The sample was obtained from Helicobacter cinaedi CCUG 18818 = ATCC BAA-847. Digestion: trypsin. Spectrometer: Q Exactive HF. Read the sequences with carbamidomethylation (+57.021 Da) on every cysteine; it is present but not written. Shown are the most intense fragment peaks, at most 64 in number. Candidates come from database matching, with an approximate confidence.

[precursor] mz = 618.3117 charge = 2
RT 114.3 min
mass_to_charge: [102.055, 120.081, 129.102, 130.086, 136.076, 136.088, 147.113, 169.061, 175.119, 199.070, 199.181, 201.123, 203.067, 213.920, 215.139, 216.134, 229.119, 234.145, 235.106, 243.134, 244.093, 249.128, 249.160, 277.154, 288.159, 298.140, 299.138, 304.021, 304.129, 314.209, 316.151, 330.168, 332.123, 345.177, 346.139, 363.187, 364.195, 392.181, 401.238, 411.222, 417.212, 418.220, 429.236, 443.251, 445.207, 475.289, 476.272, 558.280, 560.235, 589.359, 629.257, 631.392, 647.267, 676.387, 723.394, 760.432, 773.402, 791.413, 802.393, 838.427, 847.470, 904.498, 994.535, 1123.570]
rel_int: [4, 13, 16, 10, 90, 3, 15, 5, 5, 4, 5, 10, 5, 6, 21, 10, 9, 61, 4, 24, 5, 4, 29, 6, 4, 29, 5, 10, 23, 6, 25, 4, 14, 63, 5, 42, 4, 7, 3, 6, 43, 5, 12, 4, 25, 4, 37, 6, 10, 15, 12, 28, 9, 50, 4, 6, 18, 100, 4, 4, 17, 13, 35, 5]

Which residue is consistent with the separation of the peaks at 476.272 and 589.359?
The match is leucine or isoleucine (L/I): gap 113.087, residue mass 113.084.

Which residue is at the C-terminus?
Residue: lysine (K).

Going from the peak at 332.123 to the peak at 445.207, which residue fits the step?
Measured gap 113.084 versus residue mass 113.084: a match to leucine or isoleucine (L/I).

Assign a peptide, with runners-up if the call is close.
[Gln->pyro-Glu]-QGYIDSLIESK, near certain

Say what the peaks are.
Imm-E (102.06), y_1-H2O (129.10), y_1-NH3 (130.09), Imm-Y (136.08), y_1 (147.11), b_2 (169.06), SL internal (201.12), DS internal (203.07), IE-CO internal (215.14), y_2-H2O (216.13), ID internal (229.12), y_2 (234.15), IE internal (243.13), YI-CO internal (249.16), YI internal (277.15), IDS-H2O internal (298.14), a_3 (304.13), SLI internal (314.21), IDS internal (316.15), IES internal (330.17), b_3 (332.12), y_3-H2O (345.18), y_3 (363.19), YID internal (392.18), a_4 (417.21), IDSL internal (429.24), SLIE internal (443.25), b_4 (445.21), y_4 (476.27), b_5 (560.24), y_5 (589.36), b_6-H2O (629.26), b_6 (647.27), y_6 (676.39), y_7-H2O (773.40), y_7 (791.41), y_8 (904.50)